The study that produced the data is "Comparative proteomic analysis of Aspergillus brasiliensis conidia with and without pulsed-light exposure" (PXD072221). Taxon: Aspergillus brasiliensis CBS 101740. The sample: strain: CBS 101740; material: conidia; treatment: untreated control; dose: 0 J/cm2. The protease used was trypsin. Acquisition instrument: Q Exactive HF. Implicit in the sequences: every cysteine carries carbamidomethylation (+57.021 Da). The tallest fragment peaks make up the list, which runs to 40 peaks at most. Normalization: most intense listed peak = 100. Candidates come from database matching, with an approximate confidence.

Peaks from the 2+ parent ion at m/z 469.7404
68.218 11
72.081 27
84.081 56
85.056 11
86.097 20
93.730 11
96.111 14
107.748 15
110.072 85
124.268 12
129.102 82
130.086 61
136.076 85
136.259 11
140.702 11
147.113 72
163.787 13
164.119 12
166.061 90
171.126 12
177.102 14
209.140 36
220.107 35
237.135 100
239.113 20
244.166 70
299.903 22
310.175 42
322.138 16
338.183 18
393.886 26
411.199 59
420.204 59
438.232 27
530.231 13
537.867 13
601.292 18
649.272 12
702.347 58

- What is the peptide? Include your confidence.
  VHTYGAYK
Match confidence: firm, 99%
Next best: n/a

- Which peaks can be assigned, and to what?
  b_2 237.135 | imm. Y 136.076 | imm. H 110.072 | y_1-H2O 129.102 | y_1 147.113 | y_1-NH3 130.086 | y_7++ 420.204 | y_7-H2O++ 411.199 | y_6 702.347 | imm. K-NH3 84.081 | y_2 310.175 | a_2 209.140 | imm. V 72.081 | y_4 438.232 | internal-HT 239.113 | b_3 338.183 | y_5 601.292 | internal-TYG 322.138

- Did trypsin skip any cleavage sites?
  It has none.

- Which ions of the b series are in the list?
  b2 and b3.

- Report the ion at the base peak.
  The peak at m/z 237.135 belongs to b_2, i.e. the first 2 residues (VH), charge 1+.